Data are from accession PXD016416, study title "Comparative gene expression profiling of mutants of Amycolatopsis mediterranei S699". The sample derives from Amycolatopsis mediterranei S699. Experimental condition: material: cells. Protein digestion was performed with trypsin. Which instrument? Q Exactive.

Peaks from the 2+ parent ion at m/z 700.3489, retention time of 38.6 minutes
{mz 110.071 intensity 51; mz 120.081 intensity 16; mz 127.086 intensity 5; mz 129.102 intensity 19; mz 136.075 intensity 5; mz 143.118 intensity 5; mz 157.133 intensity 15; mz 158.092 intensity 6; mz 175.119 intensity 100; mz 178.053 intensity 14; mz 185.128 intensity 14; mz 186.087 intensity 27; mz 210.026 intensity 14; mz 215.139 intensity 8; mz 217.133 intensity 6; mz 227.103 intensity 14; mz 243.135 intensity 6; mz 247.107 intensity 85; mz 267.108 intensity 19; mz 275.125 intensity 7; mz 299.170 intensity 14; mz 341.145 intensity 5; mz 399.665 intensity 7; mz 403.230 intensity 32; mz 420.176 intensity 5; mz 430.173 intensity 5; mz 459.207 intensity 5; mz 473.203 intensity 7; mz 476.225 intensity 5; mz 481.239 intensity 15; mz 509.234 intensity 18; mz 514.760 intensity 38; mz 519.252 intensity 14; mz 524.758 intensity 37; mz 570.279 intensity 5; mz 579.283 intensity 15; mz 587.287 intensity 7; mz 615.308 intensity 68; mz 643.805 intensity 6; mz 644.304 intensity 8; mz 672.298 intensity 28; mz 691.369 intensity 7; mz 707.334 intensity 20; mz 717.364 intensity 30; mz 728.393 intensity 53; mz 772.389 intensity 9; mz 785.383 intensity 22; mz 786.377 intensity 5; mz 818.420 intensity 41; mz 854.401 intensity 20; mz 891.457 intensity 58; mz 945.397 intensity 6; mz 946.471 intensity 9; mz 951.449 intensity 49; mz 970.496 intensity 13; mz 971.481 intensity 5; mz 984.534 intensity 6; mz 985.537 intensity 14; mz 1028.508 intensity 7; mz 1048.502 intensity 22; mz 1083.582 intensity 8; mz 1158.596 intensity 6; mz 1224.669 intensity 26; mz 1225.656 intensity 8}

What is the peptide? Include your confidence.
LEEHYLPDLDR, probability 99%

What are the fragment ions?
y1 (175.119) | y3 (403.230) | y5 (615.308) | y6 (728.393) | y7 (891.457) | y8 (1028.508) | y8(2+) (514.760) | y9(2+) (579.283) | y10(2+) (643.805) | b2 (243.135) | b4 (509.234) | b5 (672.298) | b6 (785.383) | y1-17 (158.092) | y9-18(2+) (570.279) | a2 (215.139) | a4 (481.239) | a5 (644.304) | EH internal (267.108) | EHY internal (430.173) | immonium H (110.071) | immonium Y (136.075)

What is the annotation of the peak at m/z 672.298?
m/z 672.298 corresponds to b5, i.e. the first 5 residues (LEEHY), charge 1+.